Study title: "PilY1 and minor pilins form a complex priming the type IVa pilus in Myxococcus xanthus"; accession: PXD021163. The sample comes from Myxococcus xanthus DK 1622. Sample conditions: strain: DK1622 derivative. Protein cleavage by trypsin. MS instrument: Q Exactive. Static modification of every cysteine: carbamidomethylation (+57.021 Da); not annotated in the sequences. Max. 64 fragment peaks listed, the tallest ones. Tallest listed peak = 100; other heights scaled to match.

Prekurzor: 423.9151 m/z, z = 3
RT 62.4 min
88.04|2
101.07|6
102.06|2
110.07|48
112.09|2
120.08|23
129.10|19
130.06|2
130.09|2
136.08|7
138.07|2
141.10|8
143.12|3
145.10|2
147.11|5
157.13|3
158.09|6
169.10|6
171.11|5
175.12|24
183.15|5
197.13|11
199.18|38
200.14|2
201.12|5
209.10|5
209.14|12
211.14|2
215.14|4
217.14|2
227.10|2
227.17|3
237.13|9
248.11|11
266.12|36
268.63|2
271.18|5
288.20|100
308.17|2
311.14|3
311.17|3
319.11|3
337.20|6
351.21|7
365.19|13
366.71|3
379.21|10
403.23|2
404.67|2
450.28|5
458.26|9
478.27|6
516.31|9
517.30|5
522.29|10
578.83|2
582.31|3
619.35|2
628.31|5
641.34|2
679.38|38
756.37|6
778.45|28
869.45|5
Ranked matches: {"LLGAHVYLDLR": 0.99}
Modified residues: none
Elemental formula: C59H96N16O15
Explained intensity: 69%
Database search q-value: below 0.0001
Measured neutral mass: 1268.723 Da
Residues the ladder does not order: G3-A4
Ion assignments: 175.12 [y(1)]; 288.20 [y(2)]; 403.23 [y(3)]; 516.31 [y(4)]; 679.38 [y(5)]; 778.45 [y(6)]; 458.26 [y(7) 2+]; 522.29 [y(9) 2+]; 578.83 [y(10) 2+]; 227.17 [b(2)]; 158.09 [y(1)-NH3]; 271.18 [y(2)-NH3]; 199.18 [a(2)]; 143.12 [int(LG-CO)]; 171.11 [int(LG)]; 209.10 [int(AH)]; 209.14 [int(HV-CO)]; 237.13 [int(HV)]; 266.12 [int(GAH)]; 365.19 [int(GAHV)]; 379.21 [int(LGAH)]; 88.04 [immonium D]; 110.07 [immonium H]; 112.09 [immonium R-NH3]; 136.08 [immonium Y]